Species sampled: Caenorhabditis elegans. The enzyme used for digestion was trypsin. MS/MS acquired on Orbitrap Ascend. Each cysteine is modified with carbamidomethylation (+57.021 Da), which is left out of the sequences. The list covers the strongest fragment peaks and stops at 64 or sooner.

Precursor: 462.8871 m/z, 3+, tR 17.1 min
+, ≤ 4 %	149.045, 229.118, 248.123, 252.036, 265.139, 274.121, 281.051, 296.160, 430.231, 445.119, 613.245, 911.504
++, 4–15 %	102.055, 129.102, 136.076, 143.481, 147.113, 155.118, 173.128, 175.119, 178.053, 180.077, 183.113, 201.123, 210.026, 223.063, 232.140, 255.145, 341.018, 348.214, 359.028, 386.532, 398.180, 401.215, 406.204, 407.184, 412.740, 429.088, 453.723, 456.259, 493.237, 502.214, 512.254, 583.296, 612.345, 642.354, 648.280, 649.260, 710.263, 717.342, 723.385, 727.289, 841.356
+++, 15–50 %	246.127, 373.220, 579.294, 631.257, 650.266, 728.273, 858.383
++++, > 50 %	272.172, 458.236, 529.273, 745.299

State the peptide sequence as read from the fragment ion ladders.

In neutral form, the 3+ precursor at m/z 462.8871 has a mass of 1385.639 Da.

Starting from water plus a proton (19.018), the y series reads from the C-terminus:
y1 175.119: +156.101 = R
y2 272.172: +97.053 = P
y3 401.215: +129.043 = E
y4 458.236: +57.021 = G
y5 529.273: +71.037 = A
y6 642.354: +113.081 = L/I
What is left from the last y ion to MH+: 744.29 = a gap of unknown composition

The b ladder begins at 1.007 (a proton) and is read from the N-terminus:
b? 502.214: +501.207 = a gap of unknown composition
b? 631.257: +129.043 = E
b? 745.299: +114.042 = N
b? 858.383: +113.084 = L/I

Together the steps give [501.207]ENLAGEPR, with each open stretch written as its mass. Each L may be isoleucine.

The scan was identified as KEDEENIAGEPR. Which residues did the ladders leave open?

KEDE accounts for the 501.207 gap (calc. 501.207).
Whole peptide: calculated 1385.642 Da, measured 1385.639.

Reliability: secure, 99%
Peak labels: 102.055 is E immonium, 175.119 is y1, 255.145 is y2-NH3, 265.139 is y5++, 272.172 is y2, 401.215 is y3, 458.236 is y4, 502.214 is b4, 529.273 is y5, 613.245 is b5-H2O, 631.257 is b5, 642.354 is y6, 727.289 is b6-H2O, 728.273 is b6-NH3, 745.299 is b6, 841.356 is b7-NH3, 858.383 is b7